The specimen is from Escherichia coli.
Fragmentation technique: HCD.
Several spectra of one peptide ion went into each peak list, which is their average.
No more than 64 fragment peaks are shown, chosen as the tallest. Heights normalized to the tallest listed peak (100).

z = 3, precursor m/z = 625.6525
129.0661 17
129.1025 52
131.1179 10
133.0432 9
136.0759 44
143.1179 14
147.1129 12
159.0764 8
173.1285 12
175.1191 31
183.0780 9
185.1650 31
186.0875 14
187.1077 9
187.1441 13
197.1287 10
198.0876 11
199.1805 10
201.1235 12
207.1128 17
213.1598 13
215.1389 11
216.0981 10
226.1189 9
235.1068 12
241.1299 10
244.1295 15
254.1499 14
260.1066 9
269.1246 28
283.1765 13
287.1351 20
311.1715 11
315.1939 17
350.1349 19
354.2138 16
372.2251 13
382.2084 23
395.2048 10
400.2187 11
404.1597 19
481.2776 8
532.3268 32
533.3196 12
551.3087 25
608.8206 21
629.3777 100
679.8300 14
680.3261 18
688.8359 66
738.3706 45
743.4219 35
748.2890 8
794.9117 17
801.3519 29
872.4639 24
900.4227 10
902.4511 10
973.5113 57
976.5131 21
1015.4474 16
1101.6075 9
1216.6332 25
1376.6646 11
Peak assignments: 175.1191 y1, 532.3268 y4, 629.3777 y5, 315.1939 y5²⁺, 743.4219 y6, 872.4639 y7, 973.5113 y8, 1101.6075 y9, 551.3087 y9²⁺, 1216.6332 y10, 608.8206 y10²⁺, 1376.6646 y11, 688.8359 y11²⁺, 738.3706 y12²⁺, 794.9117 y13²⁺, 129.0661 b2, 186.0875 b3, 287.1351 b4, 400.2187 b5, 679.8300 y11-H2O²⁺, 680.3261 y11-NH3²⁺, 269.1246 b4-H2O, 382.2084 b5-H2O, 481.2776 b6-H2O, 372.2251 a5, 159.0764 internal GT, 185.1650 internal LV-CO, 187.1441 internal TL-CO, 197.1287 internal TL-H2O, 198.0876 internal GGT-H2O, 213.1598 internal LV, 215.1389 internal TL, 216.0981 internal GGT, 244.1295 internal N[+0.9840]K, 260.1066 internal VC[+57.0215], 404.1597 internal C[+57.0215]N[+0.9840]K, 133.0432 immonium C(cam)
Proposed sequence: AGGTLVC[+57.0215]N[+0.9840]KTENPPLFR
Match confidence: very high
Modifications: carbamidomethylation on C7 and deamidation on N8
Theoretical neutral mass: 1873.9356 Da
Source protein: Lysine-sensitive aspartokinase 3 (lysC, P08660)
Protein positions: 284-300
Taxon: Escherichia coli